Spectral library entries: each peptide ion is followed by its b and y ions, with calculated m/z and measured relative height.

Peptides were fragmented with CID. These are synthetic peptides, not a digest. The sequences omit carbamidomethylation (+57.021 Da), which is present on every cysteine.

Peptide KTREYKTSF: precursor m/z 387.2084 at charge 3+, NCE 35
```text
	516.261: 100 <y8++>
	166.086: 14 <y1>
	253.118: 8 <y2>
	465.738: 5 <y7++>
	354.166: 3 <y3>
	403.730: 3 <b6++>
	645.324: 2 <y5>
	454.253: 2 <b7++>
	339.682: 2 <b5++>
	258.150: 2 <b4++>
	678.357: 1 <b5>
	482.261: 1 <y4>
	323.166: 1 <y5++>
	774.367: 1 <y6>
	806.452: 1 <b6>
	230.150: 1 <b2>
	386.251: 1 <b3>
```

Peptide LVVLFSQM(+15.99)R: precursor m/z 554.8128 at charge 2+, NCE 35
```text
	537.245: 100 <y4>
	684.313: 91 <y5>
	448.737: 49 <y7++>
	896.466: 48 <y7>
	797.397: 46 <y6>
	312.228: 33 <b3>
	425.312: 29 <b4>
	213.160: 28 <b2>
	572.381: 22 <b5>
	450.213: 16 <y3>
	322.154: 11 <y2>
	659.413: 11 <b6>
	498.271: 8 <y8++>
	934.507: 7 <b8>
	787.471: 7 <b7>
	399.202: 4 <y6++>
	269.126: 3 <y4++>
	175.119: 3 <y1>
	995.534: 1 <y8>
```

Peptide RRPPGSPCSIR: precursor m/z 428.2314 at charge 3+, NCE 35
```text
	316.663: 100 <y5++>
	498.246: 94 <b9++>
	554.788: 91 <b10++>
	632.318: 70 <y5>
	175.119: 48 <y1>
	485.742: 48 <y9++>
	535.266: 38 <y4>
	563.793: 34 <y10++>
	375.235: 25 <y3>
	254.161: 25 <b4++>
	564.336: 23 <b5>
	970.477: 22 <y9>
	454.730: 22 <b8++>
	326.188: 21 <b6++>
	410.262: 13 <b3>
	313.210: 11 <b2>
	282.672: 11 <b5++>
	437.216: 10 <y8++>
	288.203: 9 <y2>
	719.350: 8 <y6>
	507.315: 7 <b4>
	360.179: 7 <y6++>
	776.372: 6 <y7>
	157.108: 5 <b2++>
	873.425: 4 <y8>
	388.690: 3 <y7++>
	995.484: 1 <b9>
	374.714: 1 <b7++>
	651.369: 1 <b6>
	748.421: 1 <b7>
	908.452: 1 <b8>
	205.635: 1 <b3++>
```

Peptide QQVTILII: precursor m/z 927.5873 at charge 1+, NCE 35
```text
	796.493: 100 <b7>
	683.409: 54 <b6>
	570.325: 15 <b5>
	457.241: 3 <b4>
	671.470: 3 <y6>
	572.402: 3 <y5>
	356.193: 3 <b3>
	471.354: 1 <y4>
	358.270: 1 <y3>
	799.529: 1 <y7>
```

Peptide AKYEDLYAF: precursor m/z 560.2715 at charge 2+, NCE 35
```text
	954.457: 100 <b8>
	883.420: 58 <b7>
	720.356: 42 <b6>
	237.123: 30 <y2>
	400.187: 27 <y3>
	166.086: 22 <y1>
	477.732: 20 <b8++>
	492.245: 20 <b4>
	628.298: 13 <y5>
	920.404: 11 <y7>
	607.272: 10 <b5>
	513.271: 6 <y4>
	200.139: 5 <b2>
	442.213: 2 <b7++>
	363.203: 1 <b3>
	757.340: 1 <y6>
	1048.499: 1 <y8>
```

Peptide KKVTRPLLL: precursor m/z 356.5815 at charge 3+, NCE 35
```text
	468.821: 100 <b8++>
	132.102: 10 <y1>
	412.279: 5 <b7++>
	307.211: 3 <b5++>
	455.323: 2 <y4>
	245.186: 2 <y2>
	129.102: 1 <b2++>
	613.414: 1 <b5>
	257.197: 1 <b2>
	229.160: 1 <b4++>
	712.472: 1 <y6>
	457.313: 1 <b4>
	811.540: 1 <y7>
	611.424: 1 <y5>
	710.467: 1 <b6>
	178.636: 1 <b3++>
	406.274: 1 <y7++>
```

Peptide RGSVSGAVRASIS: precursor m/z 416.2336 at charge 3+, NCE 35
```text
	571.325: 100 <b12++>
	514.783: 30 <b11++>
	435.749: 8 <b9++>
	471.267: 7 <b10++>
	219.134: 7 <y2>
	357.698: 4 <b8++>
	308.164: 4 <b7++>
	632.373: 4 <y6>
	533.304: 4 <y5>
	377.203: 4 <y4>
	380.719: 3 <y8++>
	615.321: 3 <b7>
	544.284: 2 <b6>
	400.230: 1 <b4>
	487.262: 1 <b5>
	316.690: 1 <y6++>
	306.166: 1 <y3>
	352.208: 1 <y7++>
	545.796: 1 <y12++>
	214.130: 1 <b2>
	244.135: 1 <b5++>
	272.646: 1 <b6++>
	517.285: 1 <y11++>
	760.431: 1 <y8>
	424.235: 1 <y9++>
	703.410: 1 <y7>
	714.389: 1 <b8>
	847.463: 1 <y9>
	151.085: 1 <b3++>
```

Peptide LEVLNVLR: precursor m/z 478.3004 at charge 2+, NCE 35
```text
	713.467: 100 <y6>
	243.134: 50 <b2>
	614.398: 39 <y5>
	501.314: 26 <y4>
	342.202: 18 <b3>
	288.203: 9 <y2>
	455.286: 8 <b4>
	387.271: 5 <y3>
	842.509: 4 <y7>
	357.237: 4 <y6++>
	175.119: 4 <y1>
	668.398: 4 <b6>
	781.482: 3 <b7>
	569.329: 2 <b5>
	421.758: 1 <y7++>
	307.703: 1 <y5++>
```

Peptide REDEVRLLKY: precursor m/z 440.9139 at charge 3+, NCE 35
```text
	570.330: 100 <b9++>
	396.261: 46 <y6++>
	530.221: 25 <b4>
	506.283: 21 <b8++>
	401.178: 11 <b3>
	182.081: 11 <y1>
	460.782: 8 <y7++>
	449.741: 3 <b7++>
	310.176: 2 <y2>
	315.148: 1 <b5++>
	423.260: 1 <y3>
	286.151: 1 <b2>
	629.289: 1 <b5>
	518.295: 1 <y8++>
	536.344: 1 <y4>
	582.817: 1 <y9++>
	692.445: 1 <y5>
	346.726: 1 <y5++>
	785.390: 1 <b6>
	268.676: 1 <y4++>
	1011.558: 1 <b8>
	265.614: 1 <b4++>
	201.093: 1 <b3++>
	212.134: 1 <y3++>
	791.514: 1 <y6>
	1035.583: 1 <y8>
	898.474: 1 <b7>
	920.556: 1 <y7>
	143.579: 1 <b2++>
	1164.626: 1 <y9>
```

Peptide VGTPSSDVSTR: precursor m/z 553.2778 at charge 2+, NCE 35
```text
	424.709: 100 <y8++>
	848.411: 53 <y8>
	475.233: 34 <y9++>
	258.145: 13 <b3>
	751.358: 9 <y7>
	462.267: 6 <y4>
	363.199: 5 <y3>
	664.326: 5 <y6>
	577.294: 3 <y5>
	1006.480: 3 <y10>
	644.289: 2 <b7>
	743.357: 2 <b8>
	503.744: 2 <y10++>
	949.458: 1 <y9>
	276.167: 1 <y2>
	442.230: 1 <b5>
	529.262: 1 <b6>
	830.389: 1 <b9>
	355.198: 1 <b4>
	175.119: 1 <y1>
	931.437: 1 <b10>
	376.183: 1 <y7++>
	157.097: 1 <b2>
	332.667: 1 <y6++>
```

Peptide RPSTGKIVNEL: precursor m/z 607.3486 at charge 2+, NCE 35
```text
	839.510: 100 <b8>
	541.801: 68 <b10++>
	740.441: 63 <b7>
	627.357: 38 <b6>
	375.187: 38 <y3>
	477.280: 25 <b9++>
	420.259: 20 <b8++>
	474.256: 19 <y4>
	442.241: 14 <b4>
	254.161: 13 <b2>
	953.553: 12 <b9>
	587.340: 12 <y5>
	358.221: 10 <y6++>
	341.193: 6 <b3>
	1057.589: 5 <y10>
	499.262: 5 <b5>
	261.145: 5 <y2>
	370.724: 4 <b7++>
	772.456: 4 <y7>
	1082.595: 3 <b10>
	960.536: 3 <y9>
	873.504: 1 <y8>
	480.772: 1 <y9++>
```

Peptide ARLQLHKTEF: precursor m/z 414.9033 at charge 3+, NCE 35
```text
	539.312: 100 <b9++>
	424.267: 35 <b7++>
	166.086: 24 <y1>
	469.288: 21 <b4>
	474.791: 19 <b8++>
	360.219: 19 <b6++>
	582.372: 17 <b5>
	331.169: 16 <y5++>
	661.330: 13 <y5>
	524.271: 12 <y4>
	719.431: 11 <b6>
	508.282: 6 <y8++>
	387.711: 5 <y6++>
	341.230: 5 <b3>
	228.146: 3 <b2>
	235.148: 3 <b4++>
	774.414: 2 <y6>
	847.526: 1 <b7>
	291.690: 1 <b5++>
	396.177: 1 <y3>
	295.129: 1 <y2>
	451.740: 1 <y7++>
	586.333: 1 <y9++>
	262.639: 1 <y4++>
	171.118: 1 <b3++>
	948.574: 1 <b8>
	902.473: 1 <y7>
	1015.557: 1 <y8>
	114.576: 1 <b2++>
```

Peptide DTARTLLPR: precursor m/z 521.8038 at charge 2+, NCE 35
```text
	464.290: 100 <y8++>
	771.436: 12 <b7>
	599.388: 8 <y5>
	272.172: 5 <y2>
	385.256: 3 <y3>
	498.340: 3 <y4>
	413.767: 3 <y7++>
	868.489: 2 <b8>
	175.119: 2 <y1>
	658.352: 2 <b6>
	444.220: 2 <b4>
	386.222: 1 <b7++>
	273.138: 1 <b5++>
	545.268: 1 <b5>
	329.680: 1 <b6++>
	755.489: 1 <y6>
	378.248: 1 <y6++>
	217.082: 1 <b2>
	434.748: 1 <b8++>
	826.526: 1 <y7>
	300.197: 1 <y5++>
	288.119: 1 <b3>
	222.614: 1 <b4++>
```